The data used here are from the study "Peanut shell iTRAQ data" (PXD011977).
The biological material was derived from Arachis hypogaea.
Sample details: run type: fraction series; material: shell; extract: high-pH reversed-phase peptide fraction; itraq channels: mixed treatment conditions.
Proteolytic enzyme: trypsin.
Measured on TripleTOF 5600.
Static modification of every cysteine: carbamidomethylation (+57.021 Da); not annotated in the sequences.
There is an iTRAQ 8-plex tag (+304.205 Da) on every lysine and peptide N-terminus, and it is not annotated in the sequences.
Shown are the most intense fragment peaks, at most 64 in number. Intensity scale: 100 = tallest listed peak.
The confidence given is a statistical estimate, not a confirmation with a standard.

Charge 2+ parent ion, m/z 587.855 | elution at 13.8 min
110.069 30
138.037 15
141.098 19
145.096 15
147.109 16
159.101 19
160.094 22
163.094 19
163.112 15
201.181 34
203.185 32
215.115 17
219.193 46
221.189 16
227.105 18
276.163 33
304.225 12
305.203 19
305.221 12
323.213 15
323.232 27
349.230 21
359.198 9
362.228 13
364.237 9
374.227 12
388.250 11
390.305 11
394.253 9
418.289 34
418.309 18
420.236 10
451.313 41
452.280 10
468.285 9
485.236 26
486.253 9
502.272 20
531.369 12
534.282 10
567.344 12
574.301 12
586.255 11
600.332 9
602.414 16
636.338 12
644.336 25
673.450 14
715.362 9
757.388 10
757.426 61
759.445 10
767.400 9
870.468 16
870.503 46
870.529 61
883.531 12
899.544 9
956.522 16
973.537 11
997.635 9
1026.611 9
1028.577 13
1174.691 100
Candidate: ILAAPETR - very strong, 98%
Formula: C45[13C]7H91N14[15N]O15
Matched intensity: 21%
Backbone bonds with an ion: 5 of 7
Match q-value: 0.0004
Observed mass: 1173.695 Da
Stretches of unproven order: P5-E6, T7-R8
Fragment annotation:
110.069 30 n/a
138.037 15 n/a
141.098 19 n/a
145.096 15 n/a
147.109 16 n/a
159.101 19 n/a
160.094 22 n/a
163.094 19 n/a
163.112 15 n/a
201.181 34 n/a
203.185 32 n/a
215.115 17 n/a
219.193 46 n/a
221.189 16 n/a
227.105 18 n/a
276.163 33 y2
304.225 12 n/a
305.203 19 n/a
305.221 12 n/a
323.213 15 n/a
323.232 27 n/a
349.230 21 n/a
359.198 9 n/a
362.228 13 n/a
364.237 9 n/a
374.227 12 n/a
388.250 11 n/a
390.305 11 a1
394.253 9 n/a
418.289 34 b1
418.309 18 n/a
420.236 10 n/a
451.313 41 n/a
452.280 10 n/a
468.285 9 n/a
485.236 26 y4-NH3
486.253 9 n/a
502.272 20 y4
531.369 12 b2
534.282 10 n/a
567.344 12 n/a
574.301 12 n/a
586.255 11 n/a
600.332 9 n/a
602.414 16 b3
636.338 12 n/a
644.336 25 y6
673.450 14 b4
715.362 9 n/a
757.388 10 n/a
757.426 61 y7
759.445 10 n/a
767.400 9 n/a
870.468 16 n/a
870.503 46 n/a
870.529 61 n/a
883.531 12 n/a
899.544 9 b6
956.522 16 n/a
973.537 11 n/a
997.635 9 n/a
1026.611 9 n/a
1028.577 13 n/a
1174.691 100 n/a